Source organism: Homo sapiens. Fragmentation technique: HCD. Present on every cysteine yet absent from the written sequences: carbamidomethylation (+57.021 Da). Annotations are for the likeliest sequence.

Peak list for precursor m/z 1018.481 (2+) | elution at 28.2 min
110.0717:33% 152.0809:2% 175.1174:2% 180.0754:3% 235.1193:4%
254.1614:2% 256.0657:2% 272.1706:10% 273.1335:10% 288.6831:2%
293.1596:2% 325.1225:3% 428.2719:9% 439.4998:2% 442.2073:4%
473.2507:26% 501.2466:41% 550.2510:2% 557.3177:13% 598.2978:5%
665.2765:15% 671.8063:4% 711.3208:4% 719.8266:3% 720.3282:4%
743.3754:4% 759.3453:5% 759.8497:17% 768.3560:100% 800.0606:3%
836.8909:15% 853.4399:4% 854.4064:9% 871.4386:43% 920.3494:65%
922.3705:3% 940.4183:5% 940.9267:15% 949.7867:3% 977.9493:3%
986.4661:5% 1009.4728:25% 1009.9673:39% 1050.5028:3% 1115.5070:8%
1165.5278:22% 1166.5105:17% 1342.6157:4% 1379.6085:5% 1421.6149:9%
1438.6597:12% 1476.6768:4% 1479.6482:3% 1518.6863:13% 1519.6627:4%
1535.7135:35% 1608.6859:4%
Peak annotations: y1 (175.1174), y2 (272.1706), y3 (428.2719), y4 (557.3177), y6 (743.3754), y7 (871.4386), y8 (986.4661), y9 (1115.5070), y12 (1438.6597), y12++ (719.8266), y13 (1535.7135), y13++ (768.3560), y14++ (836.8909), b4 (501.2466), b5 (598.2978), b9 (1050.5028), b10 (1165.5278), b13 (1479.6482), b14 (1608.6859), y2-H2O (254.1614), y7-H2O (853.4399), y7-NH3 (854.4064), y12-NH3 (1421.6149), y12-NH3++ (711.3208), y13-NH3 (1518.6863), y13-H2O++ (759.3453), y13-NH3++ (759.8497), a4 (473.2507), precursor-H2O++ (1009.4728), precursor-NH3++ (1009.9673), int. HP (235.1193), int. PPPEE (550.2510), int. PPPEED (665.2765), imm(H) (110.0717), y12++ isotope (720.3282)
Top candidate: SLYHPPPEEDQGEERPR
Estimated probability: 99%
Calculated mass: 2034.9395 Da
Intensity explained: 77%
Backbone bonds with an ion: 11 of 16
Protein match: Proline-rich acidic protein 1 (PRAP1, Q96NZ9)
Residues: 111-127
Neutral mass: 2034.947 Da